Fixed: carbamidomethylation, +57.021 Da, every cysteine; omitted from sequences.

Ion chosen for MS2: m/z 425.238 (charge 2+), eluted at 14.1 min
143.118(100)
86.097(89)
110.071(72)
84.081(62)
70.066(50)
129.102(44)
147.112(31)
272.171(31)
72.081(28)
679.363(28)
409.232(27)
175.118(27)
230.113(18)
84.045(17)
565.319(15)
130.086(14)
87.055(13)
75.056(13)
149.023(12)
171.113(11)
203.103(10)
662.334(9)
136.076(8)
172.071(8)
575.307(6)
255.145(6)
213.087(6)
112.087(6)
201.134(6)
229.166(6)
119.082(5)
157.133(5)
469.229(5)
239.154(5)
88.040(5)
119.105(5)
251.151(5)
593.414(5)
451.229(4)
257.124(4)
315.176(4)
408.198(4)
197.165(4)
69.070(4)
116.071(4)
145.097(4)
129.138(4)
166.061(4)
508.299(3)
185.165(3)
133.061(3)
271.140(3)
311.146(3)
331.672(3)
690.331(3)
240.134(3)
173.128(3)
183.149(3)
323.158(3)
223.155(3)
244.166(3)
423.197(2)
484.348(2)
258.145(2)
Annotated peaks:
175.12	y(1)
272.17	y(2)
409.23	y(3)
508.30	y(4)
565.32	y(5)
679.36	y(6)
171.11	b(2)
255.15	y(2)-17
662.33	y(6)-17
331.67	y(6)-17(2+)
143.12	a(2)
172.07	int. NG
271.14	int. NGV
408.20	int. NGVH
70.07	P immonium
72.08	V immonium
86.10	L/I immonium
87.06	N immonium
110.07	H immonium
112.09	R-17 immonium
Candidate: GINGVHPR (0.99)
Modifications: none | Formula: C36H60N14O10 | Calculated monoisotopic mass: 848.4617 Da | Intensity explained: 59% | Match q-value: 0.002 | Order not fixed by the main ion series: G1-I2

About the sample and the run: The sample is from Schistosoma mansoni. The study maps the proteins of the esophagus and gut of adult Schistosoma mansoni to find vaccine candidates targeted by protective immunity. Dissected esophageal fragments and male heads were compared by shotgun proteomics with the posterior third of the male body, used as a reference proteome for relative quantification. Protease used: trypsin.